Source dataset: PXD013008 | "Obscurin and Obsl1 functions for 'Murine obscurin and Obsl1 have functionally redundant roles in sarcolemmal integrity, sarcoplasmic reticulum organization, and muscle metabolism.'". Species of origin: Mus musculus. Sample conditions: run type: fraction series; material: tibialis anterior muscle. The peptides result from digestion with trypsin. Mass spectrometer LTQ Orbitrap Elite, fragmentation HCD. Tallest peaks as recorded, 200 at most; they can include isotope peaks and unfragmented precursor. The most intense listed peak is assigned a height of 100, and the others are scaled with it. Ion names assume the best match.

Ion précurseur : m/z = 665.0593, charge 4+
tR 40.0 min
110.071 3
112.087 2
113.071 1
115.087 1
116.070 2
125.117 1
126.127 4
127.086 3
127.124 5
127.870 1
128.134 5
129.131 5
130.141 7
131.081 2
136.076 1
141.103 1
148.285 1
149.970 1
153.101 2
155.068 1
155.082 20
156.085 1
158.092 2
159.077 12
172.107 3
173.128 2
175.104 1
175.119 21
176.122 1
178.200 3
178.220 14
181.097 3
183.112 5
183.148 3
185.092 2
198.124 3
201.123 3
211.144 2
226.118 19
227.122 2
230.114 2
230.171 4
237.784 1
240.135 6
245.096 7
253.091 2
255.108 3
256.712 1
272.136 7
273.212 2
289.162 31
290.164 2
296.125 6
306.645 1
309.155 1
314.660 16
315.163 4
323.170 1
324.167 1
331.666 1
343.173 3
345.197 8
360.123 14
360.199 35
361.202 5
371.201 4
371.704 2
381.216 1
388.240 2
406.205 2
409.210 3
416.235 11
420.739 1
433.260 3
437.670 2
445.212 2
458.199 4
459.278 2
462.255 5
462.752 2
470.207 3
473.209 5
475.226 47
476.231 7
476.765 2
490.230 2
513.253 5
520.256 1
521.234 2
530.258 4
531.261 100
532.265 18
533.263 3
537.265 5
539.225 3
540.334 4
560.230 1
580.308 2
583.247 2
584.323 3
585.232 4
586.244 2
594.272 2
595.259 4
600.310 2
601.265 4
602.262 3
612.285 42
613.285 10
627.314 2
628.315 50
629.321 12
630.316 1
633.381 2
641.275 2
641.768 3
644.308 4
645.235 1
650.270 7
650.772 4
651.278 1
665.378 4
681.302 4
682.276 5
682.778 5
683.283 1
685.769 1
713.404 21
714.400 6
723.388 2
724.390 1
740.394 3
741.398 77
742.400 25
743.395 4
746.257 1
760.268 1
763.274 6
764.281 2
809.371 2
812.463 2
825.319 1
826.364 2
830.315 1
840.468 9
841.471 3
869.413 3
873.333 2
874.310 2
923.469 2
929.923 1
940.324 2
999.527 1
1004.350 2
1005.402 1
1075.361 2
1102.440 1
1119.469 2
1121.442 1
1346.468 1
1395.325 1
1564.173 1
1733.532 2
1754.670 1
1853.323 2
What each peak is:
  175.119 y1 +R
  289.162 y2 +N
  360.199 y3 +A
  475.226 y4 +D
  612.285 y5 +H
  306.645 y5(2+)
  763.274 y6 +C[+47.9847]
  560.230 y9(2+) +DLQ
  682.276 y11(2+) +PM[+15.9949]
  345.197 b1 +[+229.1629]-D
  416.235 b2 +A
  531.261 b3 +D
  628.315 b4 +P
  741.398 b5 +L
  840.468 b6 +V
  158.092 y1-NH3
  272.136 y2-NH3
  343.173 y3-NH3
  458.199 y4-NH3
  594.272 y5-H2O
  595.259 y5-NH3
  746.257 y6-NH3
  873.333 y7-H2O
  874.310 y7-NH3
  650.270 y11-CH4SO(2+)
  513.253 b3-H2O
  723.388 b5-H2O
  388.240 a2
  713.404 a5
  127.086 internal-PG-CO
  131.081 internal-TG-CO
  155.082 internal-PG
  159.077 internal-TG
  173.128 internal-VT-CO
  183.112 internal-VT-H2O
  183.148 internal-PL-CO
  201.123 internal-VT
  211.144 internal-PL
  226.118 internal-GAP
  230.114 internal-TGA
  245.096 internal-PM[+15.9949]
  253.091 internal-HD
  323.170 internal-PGAP
  360.123 internal-PM[+15.9949]D
  470.207 internal-PGAPM[+15.9949]
  473.209 internal-PM[+15.9949]DL
  585.232 internal-PGAPM[+15.9949]D
  601.265 internal-PM[+15.9949]DLQ
  110.071 imm H
  112.087 imm R-NH3
  230.171 cleaved tag
  126.127 tag reporter
  127.124 tag reporter
  128.134 tag reporter
  129.131 tag reporter
  130.141 tag reporter
  156.085 internal-PG isotope
  176.122 y1 isotope
  227.122 internal-GAP isotope
  290.164 y2 isotope
  361.202 y3 isotope
  476.231 y4 isotope
  532.265 b3 isotope
  533.263 b3 2nd isotope
  613.285 y5 isotope
  629.321 b4 isotope
  650.772 y11-CH4SO(2+) isotope
  651.278 y11-CH4SO(2+) 2nd isotope
  682.778 y11(2+) isotope
  683.283 y11(2+) 2nd isotope
  724.390 b5-H2O isotope
  742.400 b5 isotope
  764.281 y6 isotope
  841.471 b6 isotope
Rank 1: [+229.1629]-DADPLVTGAPGAPM[+15.9949]DLQC[+47.9847]HDANR, 85%
PTMs: a TMT 6/10/11-plex tag on the N-terminus, oxidation on M14 and trioxidation on C18
Chemical formula: C105[13C]4H174N31[15N]O41S2
Monoisotopic mass: 2656.2060 Da
Precursor mass error: +0.8 ppm
Intensity explained: 77%
Bonds covered: 14 of 22
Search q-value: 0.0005
Protein match: Myomesin 2 (Myom2, Q14BI5)
Protein's organism: Mus musculus
Measured neutral mass: 2656.208 Da
Order not fixed by the main ion series: T7-A12, P13-M14, D15-Q17